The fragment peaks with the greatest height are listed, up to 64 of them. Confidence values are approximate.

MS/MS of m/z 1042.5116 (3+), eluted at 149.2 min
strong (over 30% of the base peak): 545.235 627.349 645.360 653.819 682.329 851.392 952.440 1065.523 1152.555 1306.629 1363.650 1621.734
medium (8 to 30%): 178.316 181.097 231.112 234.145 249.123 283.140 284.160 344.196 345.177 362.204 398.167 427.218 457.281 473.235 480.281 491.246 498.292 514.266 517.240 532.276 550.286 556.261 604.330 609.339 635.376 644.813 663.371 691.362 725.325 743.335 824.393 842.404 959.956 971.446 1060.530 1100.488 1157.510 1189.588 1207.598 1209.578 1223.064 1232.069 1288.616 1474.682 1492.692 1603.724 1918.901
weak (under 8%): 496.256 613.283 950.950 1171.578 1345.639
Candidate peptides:
1. FTLSTLPANDFPTVEEGPGSLTC(cam)SLEQSK (0.90)
Precursor error: +7.0 ppm
Explained intensity: 81%
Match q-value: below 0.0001
Stretches of unproven order: F1-T2, S4-T5, P7-D10, P12-V14, E26-Q27, S28-K29
Annotation:
mz,ion
952.440,y8
1306.629,y12
1363.650,y13
653.819,y12++
1065.523,y9
851.392,y7
645.360,b6-H2O
545.235,int PANDF
1621.734,y15
682.329,y13++
1152.555,y10
1492.692,y14
398.167,int PAND
691.362,y6
491.246,y4
344.196,b3-H2O
362.204,b3
532.276,b5-H2O
663.371,b6
1209.578,y11
1232.069,y23++
234.145,y2
959.956,y18++
1918.901,y18
1189.588,b11-H2O
1207.598,b11
427.218,int PTVE
604.330,y5
556.261,int PTVEE
345.177,y3-NH3
1223.064,y23-H2O++
231.112,b2-H2O
1288.616,y24++
644.813,y12-H2O++
249.123,b2
1603.724,y15-H2O
1474.682,y14-H2O
635.376,a6
1060.530,b10
473.235,y4-H2O
283.140,int PAN
550.286,b5
613.283,int PTVEEG
950.950,y18-H2O++
1345.639,y13-H2O

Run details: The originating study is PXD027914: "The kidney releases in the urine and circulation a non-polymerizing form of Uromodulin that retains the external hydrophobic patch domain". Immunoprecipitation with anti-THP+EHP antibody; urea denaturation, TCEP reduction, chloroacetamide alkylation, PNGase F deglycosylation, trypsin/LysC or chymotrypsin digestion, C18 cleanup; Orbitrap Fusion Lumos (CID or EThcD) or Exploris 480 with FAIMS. Sample details: organism: Homo sapiens; method: Orbitrap Fusion Lumos, trypsin digest, EThcD. Cleavage enzyme: trypsin. MS/MS fragmentation: HCD.